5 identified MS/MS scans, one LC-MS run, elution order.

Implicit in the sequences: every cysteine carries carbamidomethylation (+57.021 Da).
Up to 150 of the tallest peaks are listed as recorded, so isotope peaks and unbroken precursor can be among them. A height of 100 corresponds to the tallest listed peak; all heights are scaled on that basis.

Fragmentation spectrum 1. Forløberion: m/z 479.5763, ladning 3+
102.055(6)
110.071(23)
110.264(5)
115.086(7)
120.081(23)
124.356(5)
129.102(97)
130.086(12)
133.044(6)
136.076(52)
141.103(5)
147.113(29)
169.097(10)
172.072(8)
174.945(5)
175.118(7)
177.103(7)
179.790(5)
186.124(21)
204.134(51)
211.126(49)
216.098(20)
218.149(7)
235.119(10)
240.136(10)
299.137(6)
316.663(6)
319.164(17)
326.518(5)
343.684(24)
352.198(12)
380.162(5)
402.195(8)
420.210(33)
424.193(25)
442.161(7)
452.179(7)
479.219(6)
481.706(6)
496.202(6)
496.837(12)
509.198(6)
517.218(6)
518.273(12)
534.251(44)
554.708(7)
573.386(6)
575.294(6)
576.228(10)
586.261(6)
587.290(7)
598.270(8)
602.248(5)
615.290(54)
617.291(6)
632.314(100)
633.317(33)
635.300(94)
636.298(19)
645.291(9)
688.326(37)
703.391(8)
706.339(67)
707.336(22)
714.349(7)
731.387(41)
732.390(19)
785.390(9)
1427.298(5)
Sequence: KQGFGNVATNTDGK, high, 99%
Backbone bonds with an ion: 9 of 13; Protein: Fibrinogen beta chain (FGB, P02675); Measured neutral mass: 1435.707 Da; Order taken from the database: K1-G5
Annotation: 632.314 is b6 | 129.102 is y1-H2O | 635.300 is y6 | 706.339 is y7 | 615.290 is b6-NH3 | 204.134 is y2 | 534.251 is y5 | 731.387 is b7 | 688.326 is y7-H2O | 420.210 is y4 | 633.317 is b6 M+1 | 147.113 is y1 | 120.081 is b2-H2O^2 | 707.336 is y7 M+1 | 186.124 is y2-H2O | 216.098 is internal-TN | 732.390 is b7 M+1 | 636.298 is y6 M+1 | 319.164 is y3 | 518.273 is b5 | 130.086 is y1-NH3 | 240.136 is b2-NH3 | 785.390 is b8-NH3 | 402.195 is y4-H2O | 172.072 is internal-GN | 703.391 is a7 | 714.349 is b7-NH3 | 517.218 is y5-NH3 | 617.291 is b12^2 | 316.663 is b6^2

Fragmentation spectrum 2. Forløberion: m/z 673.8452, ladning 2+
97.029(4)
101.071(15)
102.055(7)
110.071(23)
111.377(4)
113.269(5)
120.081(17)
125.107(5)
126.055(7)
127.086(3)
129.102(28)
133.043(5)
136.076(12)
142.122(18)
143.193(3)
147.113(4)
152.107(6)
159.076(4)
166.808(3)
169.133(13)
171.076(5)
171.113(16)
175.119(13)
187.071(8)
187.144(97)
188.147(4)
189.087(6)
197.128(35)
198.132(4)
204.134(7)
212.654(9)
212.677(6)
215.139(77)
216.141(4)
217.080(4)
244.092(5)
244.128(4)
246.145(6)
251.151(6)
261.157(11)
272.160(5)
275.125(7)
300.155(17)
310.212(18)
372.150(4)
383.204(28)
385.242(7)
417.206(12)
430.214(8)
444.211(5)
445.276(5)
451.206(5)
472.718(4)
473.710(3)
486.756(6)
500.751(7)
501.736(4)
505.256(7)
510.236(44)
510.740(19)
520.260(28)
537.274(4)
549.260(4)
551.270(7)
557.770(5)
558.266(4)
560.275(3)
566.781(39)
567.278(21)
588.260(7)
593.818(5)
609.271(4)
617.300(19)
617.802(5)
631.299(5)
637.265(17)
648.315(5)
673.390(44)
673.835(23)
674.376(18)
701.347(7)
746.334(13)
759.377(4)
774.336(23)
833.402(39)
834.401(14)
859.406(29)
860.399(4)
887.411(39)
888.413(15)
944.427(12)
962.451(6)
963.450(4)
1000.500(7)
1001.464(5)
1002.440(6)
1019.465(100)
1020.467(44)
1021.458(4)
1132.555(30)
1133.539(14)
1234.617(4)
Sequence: LTIGEGQQHHLGG, high, 99%
Backbone bonds with an ion: 9 of 12; Protein: Fibrinogen gamma chain (FGG, P02679); Measured neutral mass: 1345.676 Da; Order taken from the database: G6-Q7, L11-G13
Annotation: 1019.465 is y10 | 187.144 is a2 | 215.139 is b2 | 1020.467 is y10 M+1 | 510.236 is y10^2 | 566.781 is y11^2 | 833.402 is y8 | 197.128 is b2-H2O | 1132.555 is y11 | 383.204 is y4 | 520.260 is y5 | 110.071 is H immonium | 567.278 is y11^2 M+1 | 617.300 is y12^2 | 510.740 is y10^2 M+1 | 310.212 is b3-H2O | 300.155 is internal-IGE | 171.113 is internal-IG | 101.071 is Q immonium | 834.401 is y8 M+1 | 417.206 is y8^2 | 944.427 is y9-H2O | 187.071 is internal-GE | 275.125 is internal-HH | 551.270 is b10^2 | 385.242 is b4 | 102.055 is E immonium | 251.151 is internal-HL | 1002.440 is y10-NH3 | 962.451 is y9 | 246.145 is y3 | 1001.464 is y10-H2O | 557.770 is y11-H2O^2 | 272.160 is internal-TIG | 648.315 is y6 | 631.299 is y6-NH3 | 244.092 is internal-GEG | 617.802 is y12^2 M+1 | 451.206 is internal-GQQH | 198.132 is b2-H2O M+1 | 188.147 is a2 M+1 | 558.266 is y11-H2O^2 M+1 | 963.450 is y9 M+1 | 472.718 is y9-H2O^2 | 159.076 is internal-GE-CO | 216.141 is b2 M+1 | 372.150 is internal-GEGQ

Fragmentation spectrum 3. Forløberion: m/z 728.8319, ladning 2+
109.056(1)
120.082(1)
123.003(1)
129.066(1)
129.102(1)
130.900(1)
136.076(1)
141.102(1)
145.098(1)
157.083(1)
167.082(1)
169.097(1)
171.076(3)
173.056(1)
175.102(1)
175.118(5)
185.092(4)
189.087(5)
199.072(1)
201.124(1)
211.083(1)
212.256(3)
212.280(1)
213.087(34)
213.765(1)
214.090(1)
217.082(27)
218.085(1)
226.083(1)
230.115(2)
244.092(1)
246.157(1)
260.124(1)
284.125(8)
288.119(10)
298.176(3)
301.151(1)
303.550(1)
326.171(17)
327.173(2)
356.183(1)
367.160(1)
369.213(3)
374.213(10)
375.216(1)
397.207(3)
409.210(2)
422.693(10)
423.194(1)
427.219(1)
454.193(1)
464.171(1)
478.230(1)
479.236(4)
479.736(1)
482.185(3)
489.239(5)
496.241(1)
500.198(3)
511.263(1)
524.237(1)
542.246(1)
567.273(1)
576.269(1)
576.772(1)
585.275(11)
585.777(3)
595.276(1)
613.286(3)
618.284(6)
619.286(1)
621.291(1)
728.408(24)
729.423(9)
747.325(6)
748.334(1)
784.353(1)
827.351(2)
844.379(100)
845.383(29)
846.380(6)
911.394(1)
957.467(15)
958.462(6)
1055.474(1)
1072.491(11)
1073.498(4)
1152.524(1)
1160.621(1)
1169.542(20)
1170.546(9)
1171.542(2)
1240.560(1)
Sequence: TDAPDLPEEN[Deamidated]QAR, high, 98%
Backbone bonds with an ion: 11 of 12; Protein: Complement C5 (C5, P01031); Measured neutral mass: 1455.649 Da; Order taken from the database: T1-D2
Annotation: 844.379 is y7 | 213.087 is internal-PD | 845.383 is y7 M+1 | 217.082 is b2 | 1169.542 is y10 | 326.171 is internal-PDL | 957.467 is y8 | 585.275 is y10^2 | 1072.491 is y9 | 374.213 is y3 | 422.693 is y7^2 | 288.119 is b3 | 1170.546 is y10 M+1 | 284.125 is internal-DAP | 618.284 is y5 | 747.325 is y6 | 958.462 is y8 M+1 | 846.380 is y7 M+2 | 489.239 is y4 | 175.118 is y1 | 189.087 is a2 | 1073.498 is y9 M+1 | 479.236 is y8^2 | 185.092 is internal-PD-CO | 585.777 is y10^2 M+1 | 397.207 is internal-APDL | 500.198 is b5 | 482.185 is b5-H2O | 613.286 is b6 | 827.351 is y7-NH3 | 327.173 is internal-PDL M+1 | 1171.542 is y10 M+2 | 423.194 is y7^2 M+1 | 214.090 is internal-PD M+1 | 218.085 is b2 M+1 | 260.124 is a3 | 141.102 is internal-AP-CO | 244.092 is internal-N[Deamidated]Q | 246.157 is y2 | 595.276 is b6-H2O | 169.097 is internal-AP | 576.269 is y10-H2O^2 | 619.286 is y5 M+1 | 748.334 is y6 M+1 | 367.160 is b4-H2O | 1152.524 is y10-NH3 | 375.216 is y3 M+1 | 479.736 is y8^2 M+1 | 576.772 is y10-H2O^2 M+1 | 199.072 is b2-H2O

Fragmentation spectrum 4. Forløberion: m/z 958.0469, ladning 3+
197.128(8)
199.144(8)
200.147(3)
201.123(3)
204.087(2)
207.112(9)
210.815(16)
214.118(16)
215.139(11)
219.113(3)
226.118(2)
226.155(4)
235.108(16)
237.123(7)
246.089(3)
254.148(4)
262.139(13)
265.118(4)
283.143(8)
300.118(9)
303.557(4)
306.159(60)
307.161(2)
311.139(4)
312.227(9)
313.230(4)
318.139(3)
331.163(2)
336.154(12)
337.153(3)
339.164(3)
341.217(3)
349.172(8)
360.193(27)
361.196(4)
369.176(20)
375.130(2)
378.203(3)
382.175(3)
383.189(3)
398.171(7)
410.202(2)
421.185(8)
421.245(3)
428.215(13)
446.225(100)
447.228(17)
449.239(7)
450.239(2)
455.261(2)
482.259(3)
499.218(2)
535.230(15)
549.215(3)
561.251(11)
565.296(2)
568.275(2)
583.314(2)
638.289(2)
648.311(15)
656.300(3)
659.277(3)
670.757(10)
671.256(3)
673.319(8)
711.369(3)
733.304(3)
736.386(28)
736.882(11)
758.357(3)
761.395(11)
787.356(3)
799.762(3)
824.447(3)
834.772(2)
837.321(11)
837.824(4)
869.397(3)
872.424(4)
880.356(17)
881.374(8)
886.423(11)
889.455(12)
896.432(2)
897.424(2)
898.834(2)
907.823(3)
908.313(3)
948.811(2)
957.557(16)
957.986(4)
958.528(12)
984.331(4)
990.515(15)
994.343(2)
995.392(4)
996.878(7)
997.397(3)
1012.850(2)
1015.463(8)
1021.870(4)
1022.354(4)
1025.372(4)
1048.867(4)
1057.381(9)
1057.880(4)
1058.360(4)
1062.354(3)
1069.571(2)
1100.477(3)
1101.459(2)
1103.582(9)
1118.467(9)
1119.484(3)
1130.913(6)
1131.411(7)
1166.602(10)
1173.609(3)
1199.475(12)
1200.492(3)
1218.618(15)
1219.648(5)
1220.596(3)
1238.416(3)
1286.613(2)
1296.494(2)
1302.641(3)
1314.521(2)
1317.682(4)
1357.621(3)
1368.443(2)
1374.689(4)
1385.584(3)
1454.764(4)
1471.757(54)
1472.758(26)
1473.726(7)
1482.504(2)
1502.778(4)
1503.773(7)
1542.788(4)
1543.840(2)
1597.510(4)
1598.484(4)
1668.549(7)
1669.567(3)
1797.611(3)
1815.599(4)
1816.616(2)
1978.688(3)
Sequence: LTYAYFAGGDAGDAFDGFDFGDDPSDK + a calcium ion in place of two protons (+37.947 Da) (site open), fairly high, 90%
Protein: Fibrinogen gamma chain (FGG, P02679); Measured neutral mass: 2871.119 Da
Annotation: 446.225 is y4 | 360.193 is b3-H2O | 447.228 is y4 M+1 | 262.139 is y2 | 428.215 is y4-H2O | 1199.475 is y11 | 336.154 is internal-TYA | 561.251 is y5 | 215.139 is b2 | 1057.381 is y21^2 | 300.118 is internal-DPS | 197.128 is b2-H2O | 349.172 is y3 | 449.239 is b4 | 1131.411 is y22^2 M+1 | 398.171 is internal-YAY | 1130.913 is y22^2 | 995.392 is y9 | 361.196 is b3-H2O M+1 | 1048.867 is y21-NH3^2 | 1057.880 is y21^2 M+1 | 1021.870 is y20^2 | 421.245 is a4 | 382.175 is internal-AYF | 733.304 is y7 | 378.203 is b3 | 1012.850 is y20-H2O^2 | 499.218 is internal-TYAY | 1314.521 is y12 | 1296.494 is y12-H2O | 331.163 is y3-H2O | 450.239 is b4 M+1

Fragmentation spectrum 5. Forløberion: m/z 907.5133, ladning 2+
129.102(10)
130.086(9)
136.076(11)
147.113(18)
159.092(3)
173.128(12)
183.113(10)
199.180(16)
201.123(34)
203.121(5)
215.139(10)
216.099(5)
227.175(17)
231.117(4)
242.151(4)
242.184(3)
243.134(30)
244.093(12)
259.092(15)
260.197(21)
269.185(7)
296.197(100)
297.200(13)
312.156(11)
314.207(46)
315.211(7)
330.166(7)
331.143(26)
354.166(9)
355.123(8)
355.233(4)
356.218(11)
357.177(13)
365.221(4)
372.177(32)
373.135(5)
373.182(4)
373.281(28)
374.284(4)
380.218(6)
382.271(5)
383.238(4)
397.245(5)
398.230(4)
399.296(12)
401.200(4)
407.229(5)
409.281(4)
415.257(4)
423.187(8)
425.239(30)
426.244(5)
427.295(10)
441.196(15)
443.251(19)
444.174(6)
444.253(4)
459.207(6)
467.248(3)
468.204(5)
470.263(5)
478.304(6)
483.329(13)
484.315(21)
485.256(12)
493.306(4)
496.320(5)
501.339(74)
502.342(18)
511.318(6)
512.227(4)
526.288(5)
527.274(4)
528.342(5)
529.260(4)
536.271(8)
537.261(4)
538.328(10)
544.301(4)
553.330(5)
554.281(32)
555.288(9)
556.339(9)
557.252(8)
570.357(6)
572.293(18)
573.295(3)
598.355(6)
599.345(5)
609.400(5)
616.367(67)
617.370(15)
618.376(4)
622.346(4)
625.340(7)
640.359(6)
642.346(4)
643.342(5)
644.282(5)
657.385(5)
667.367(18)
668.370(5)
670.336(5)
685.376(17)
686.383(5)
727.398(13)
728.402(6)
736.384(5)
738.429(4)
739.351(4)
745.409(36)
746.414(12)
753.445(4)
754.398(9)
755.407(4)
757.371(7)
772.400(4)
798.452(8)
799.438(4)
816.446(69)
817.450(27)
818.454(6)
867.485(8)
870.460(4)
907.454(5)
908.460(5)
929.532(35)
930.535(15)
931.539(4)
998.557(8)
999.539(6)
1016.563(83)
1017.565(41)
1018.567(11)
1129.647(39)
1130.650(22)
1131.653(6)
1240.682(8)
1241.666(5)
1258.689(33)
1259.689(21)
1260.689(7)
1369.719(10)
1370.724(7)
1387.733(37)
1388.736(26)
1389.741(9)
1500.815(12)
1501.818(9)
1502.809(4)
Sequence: LSLLEELSLAEN[Deamidated]QLLK, high, 99%
Backbone bonds with an ion: 14 of 15; Protein: Mimecan (OGN, P20774); Measured neutral mass: 1813.012 Da; Order taken from the database: L1-S2
Annotation: 296.197 is b3-H2O | 1016.563 is y9 | 501.339 is y4 | 816.446 is y7 | 616.367 is y5 | 314.207 is b3 | 1017.565 is y9 M+1 | 1129.647 is y10 | 1387.733 is y12 | 745.409 is y6 | 929.532 is y8 | 201.123 is b2 | 1258.689 is y11 | 372.177 is internal-LEE | 243.134 is internal-LE | 373.281 is y3 | 817.450 is y7 M+1 | 1388.736 is y12 M+1 | 1130.650 is y10 M+1 | 260.197 is y2 | 1259.689 is y11 M+1 | 484.315 is y4-NH3 | 443.251 is internal-SLLE | 502.342 is y4 M+1 | 667.367 is b6-H2O | 147.113 is y1 | 685.376 is b6 | 227.175 is internal-LL | 199.180 is internal-LL-CO | 930.535 is y8 M+1 | 259.092 is internal-EE | 617.370 is y5 M+1 | 297.200 is b3-H2O M+1 | 357.177 is internal-N[Deamidated]QL | 483.329 is y4-H2O | 727.398 is y6-H2O | 173.128 is a2 | 244.093 is internal-N[Deamidated]Q | 1500.815 is y13 | 746.414 is y6 M+1 | 399.296 is a4 | 356.218 is internal-LLE | 1018.567 is y9 M+2 | 312.156 is internal-ELS-H2O | 427.295 is b4 | 215.139 is internal-LE-CO | 1369.719 is y12-H2O | 538.328 is b5-H2O | 129.102 is y1-H2O | 183.113 is b2-H2O | 556.339 is b5 | 1501.818 is y13 M+1 | 1389.741 is y12 M+2 | 130.086 is y1-NH3 | 354.166 is internal-LEE-H2O | 867.485 is b8-H2O | 355.123 is internal-EN[Deamidated]Q-H2O | 1240.682 is y11-H2O | 998.557 is y9-H2O | 1370.724 is y12-H2O M+1 | 330.166 is internal-ELS | 1260.689 is y11 M+2 | 315.211 is b3 M+1 | 444.174 is internal-AEN[Deamidated]Q | 818.454 is y7 M+2 | 1131.653 is y10 M+2 | 999.539 is y9-NH3 | 459.207 is internal-EELS | 728.402 is y6-H2O M+1 | 528.342 is a5 | 668.370 is b6-H2O M+1 | 657.385 is a6 | 686.383 is b6 M+1 | 1241.666 is y11-NH3 | 373.135 is internal-EN[Deamidated]Q | 216.099 is internal-N[Deamidated]Q-CO | 470.263 is internal-N[Deamidated]QLL | 599.345 is y5-NH3 | 242.151 is internal-QL | 355.233 is internal-QLL | 618.376 is y5 M+2 | 401.200 is internal-SLAE | 444.253 is internal-SLLE M+1 | 374.284 is y3 M+1 | 373.182 is internal-LEE M+1 | 409.281 is b4-H2O | 931.539 is y8 M+2 | 1502.809 is y13 M+2 | 242.184 is y2-H2O

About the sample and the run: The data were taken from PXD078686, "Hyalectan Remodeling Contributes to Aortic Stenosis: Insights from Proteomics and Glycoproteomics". The biological source of the sample is Homo sapiens. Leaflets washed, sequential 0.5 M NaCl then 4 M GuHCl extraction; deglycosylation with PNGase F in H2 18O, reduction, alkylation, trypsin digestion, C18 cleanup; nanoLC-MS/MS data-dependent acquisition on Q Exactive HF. The digestion used trypsin. Which instrument and fragmentation? Q Exactive HF and HCD.